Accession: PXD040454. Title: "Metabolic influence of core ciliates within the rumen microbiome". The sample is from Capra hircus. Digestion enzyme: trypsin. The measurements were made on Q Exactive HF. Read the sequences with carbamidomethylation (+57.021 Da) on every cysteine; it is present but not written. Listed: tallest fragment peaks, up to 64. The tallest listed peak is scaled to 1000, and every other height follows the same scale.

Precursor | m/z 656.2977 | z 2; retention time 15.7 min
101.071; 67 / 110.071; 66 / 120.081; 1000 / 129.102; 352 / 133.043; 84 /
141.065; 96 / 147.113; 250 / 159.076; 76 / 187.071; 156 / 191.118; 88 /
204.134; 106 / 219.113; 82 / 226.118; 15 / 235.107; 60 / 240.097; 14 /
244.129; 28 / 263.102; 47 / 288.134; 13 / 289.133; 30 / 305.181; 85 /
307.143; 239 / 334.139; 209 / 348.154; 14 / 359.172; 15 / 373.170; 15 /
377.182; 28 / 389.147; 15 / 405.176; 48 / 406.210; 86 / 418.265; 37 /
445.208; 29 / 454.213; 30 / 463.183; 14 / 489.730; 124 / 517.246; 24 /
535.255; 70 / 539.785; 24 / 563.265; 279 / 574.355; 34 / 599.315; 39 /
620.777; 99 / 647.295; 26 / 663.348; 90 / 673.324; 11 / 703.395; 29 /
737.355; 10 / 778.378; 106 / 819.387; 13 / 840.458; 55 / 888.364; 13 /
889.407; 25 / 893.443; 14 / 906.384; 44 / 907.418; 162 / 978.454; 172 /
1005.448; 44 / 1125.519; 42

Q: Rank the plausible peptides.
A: ADFAEDKEVCK (0.99)

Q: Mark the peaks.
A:
| m/z | ion |
|---|---|
| 120.081 | Imm-F |
| 129.102 | y1-H2O |
| 133.043 | Imm-C(cam) |
| 147.113 | y1 |
| 159.076 | a2 |
| 187.071 | b2 |
| 191.118 | internal FA-CO |
| 219.113 | internal FA |
| 235.107 | internal DF-CO |
| 244.129 | internal DK |
| 263.102 | internal DF |
| 289.133 | y2-H2O |
| 307.143 | y2 |
| 334.139 | b3 |
| 348.154 | internal FAE |
| 373.170 | internal EDK |
| 377.182 | a4 |
| 389.147 | internal EVC |
| 405.176 | b4 |
| 406.210 | y3 |
| 445.208 | y7-H2O++ |
| 454.213 | y7++ |
| 463.183 | internal DFAE |
| 489.730 | y8++ |
| 517.246 | y4-H2O |
| 535.255 | y4 |
| 563.265 | y9++ |
| 620.777 | y10++ |
| 647.295 | precursor-H2O++ |
| 663.348 | y5 |
| 778.378 | y6 |
| 888.364 | b8-H2O |
| 889.407 | y7-H2O |
| 906.384 | b8 |
| 907.418 | y7 |
| 978.454 | y8 |
| 1005.448 | b9 |
| 1125.519 | y9 |

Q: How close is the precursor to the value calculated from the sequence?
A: Against the calculated m/z of 656.2979, the error is -0.3 ppm.